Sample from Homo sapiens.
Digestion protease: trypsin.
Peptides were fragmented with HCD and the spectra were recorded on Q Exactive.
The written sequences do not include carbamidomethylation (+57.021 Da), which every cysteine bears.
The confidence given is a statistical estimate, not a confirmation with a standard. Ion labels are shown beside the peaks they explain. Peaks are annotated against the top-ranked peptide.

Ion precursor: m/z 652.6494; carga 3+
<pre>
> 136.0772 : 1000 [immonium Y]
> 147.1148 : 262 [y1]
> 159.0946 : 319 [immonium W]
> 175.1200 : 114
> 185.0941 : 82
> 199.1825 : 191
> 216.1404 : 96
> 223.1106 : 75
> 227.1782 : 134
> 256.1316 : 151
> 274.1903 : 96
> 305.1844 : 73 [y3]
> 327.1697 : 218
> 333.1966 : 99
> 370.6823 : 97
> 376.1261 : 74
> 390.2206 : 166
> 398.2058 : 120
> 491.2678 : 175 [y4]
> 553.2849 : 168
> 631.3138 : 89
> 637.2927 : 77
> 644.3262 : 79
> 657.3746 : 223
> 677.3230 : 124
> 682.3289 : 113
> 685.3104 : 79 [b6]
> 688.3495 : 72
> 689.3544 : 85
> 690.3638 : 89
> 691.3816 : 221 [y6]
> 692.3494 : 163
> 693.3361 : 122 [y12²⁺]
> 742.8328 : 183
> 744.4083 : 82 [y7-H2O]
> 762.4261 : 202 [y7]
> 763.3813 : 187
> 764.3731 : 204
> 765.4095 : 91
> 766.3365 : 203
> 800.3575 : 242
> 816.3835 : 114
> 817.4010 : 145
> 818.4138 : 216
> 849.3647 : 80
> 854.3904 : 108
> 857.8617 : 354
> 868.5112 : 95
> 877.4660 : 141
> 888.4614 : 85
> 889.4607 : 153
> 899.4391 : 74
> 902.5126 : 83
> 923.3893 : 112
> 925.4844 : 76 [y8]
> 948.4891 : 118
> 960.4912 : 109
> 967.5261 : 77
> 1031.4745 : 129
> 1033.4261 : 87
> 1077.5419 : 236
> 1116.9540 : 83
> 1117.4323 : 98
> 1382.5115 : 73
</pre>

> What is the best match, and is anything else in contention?
FTAHNNMTNYATVWASK 0.99

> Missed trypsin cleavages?
None were missed.